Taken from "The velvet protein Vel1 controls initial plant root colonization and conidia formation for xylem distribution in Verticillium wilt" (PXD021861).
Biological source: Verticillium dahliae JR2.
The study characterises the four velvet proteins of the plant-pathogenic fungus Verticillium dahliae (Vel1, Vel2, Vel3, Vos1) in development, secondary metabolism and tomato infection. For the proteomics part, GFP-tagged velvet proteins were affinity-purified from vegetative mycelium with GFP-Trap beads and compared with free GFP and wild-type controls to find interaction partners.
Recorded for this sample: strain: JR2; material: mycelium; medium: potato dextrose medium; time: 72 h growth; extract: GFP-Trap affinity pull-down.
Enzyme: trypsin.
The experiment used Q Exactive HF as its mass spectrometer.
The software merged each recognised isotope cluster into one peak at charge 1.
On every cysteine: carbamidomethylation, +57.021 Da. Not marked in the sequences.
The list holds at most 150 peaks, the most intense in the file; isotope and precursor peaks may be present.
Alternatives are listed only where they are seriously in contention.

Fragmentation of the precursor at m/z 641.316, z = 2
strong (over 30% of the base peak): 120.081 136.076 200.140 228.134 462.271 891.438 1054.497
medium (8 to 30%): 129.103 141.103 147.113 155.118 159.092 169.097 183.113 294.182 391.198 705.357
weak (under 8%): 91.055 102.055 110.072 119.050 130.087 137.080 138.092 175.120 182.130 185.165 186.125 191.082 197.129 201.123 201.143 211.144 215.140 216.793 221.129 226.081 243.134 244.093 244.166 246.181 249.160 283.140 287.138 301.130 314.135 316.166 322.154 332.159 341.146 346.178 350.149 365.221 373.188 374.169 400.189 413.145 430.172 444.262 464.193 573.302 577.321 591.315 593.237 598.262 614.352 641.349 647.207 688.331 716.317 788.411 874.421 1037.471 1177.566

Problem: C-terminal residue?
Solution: Lysine, i.e. K.

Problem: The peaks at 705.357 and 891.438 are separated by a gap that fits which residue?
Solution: Subtraction gives 186.081, which matches the residue mass of tryptophan (W) (186.079).

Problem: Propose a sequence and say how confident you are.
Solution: NLYWNEPAFK, secure

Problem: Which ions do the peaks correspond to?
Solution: 102.055 = Imm-E; 120.081 = Imm-F; 129.103 = y1-H2O; 130.087 = y1-NH3; 136.076 = Imm-Y; 137.080 = Imm-Y M+1; 141.103 = internal PA-CO; 147.113 = y1; 159.092 = Imm-W; 169.097 = internal PA; 200.140 = a2; 201.143 = a2 M+1; 226.081 = internal NE-H2O; 228.134 = b2; 244.093 = internal NE; 294.182 = y2; 301.130 = internal WN; 316.166 = internal PAF; 322.154 = internal YW-CO; 341.146 = internal NEP; 350.149 = internal YW; 365.221 = y3; 373.188 = b3-H2O; 374.169 = b3-NH3; 391.198 = b3; 430.172 = internal WNE; 444.262 = y4-H2O; 462.271 = y4; 464.193 = internal YWN; 573.302 = y5-H2O; 591.315 = y5; 593.237 = internal YWNE; 688.331 = y6-NH3; 705.357 = y6; 891.438 = y7; 1037.471 = y8-NH3; 1054.497 = y8

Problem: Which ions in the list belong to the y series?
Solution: y1, y2, y3, y4, y5, y6, y7 and y8.

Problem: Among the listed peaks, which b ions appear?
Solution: b2 and b3.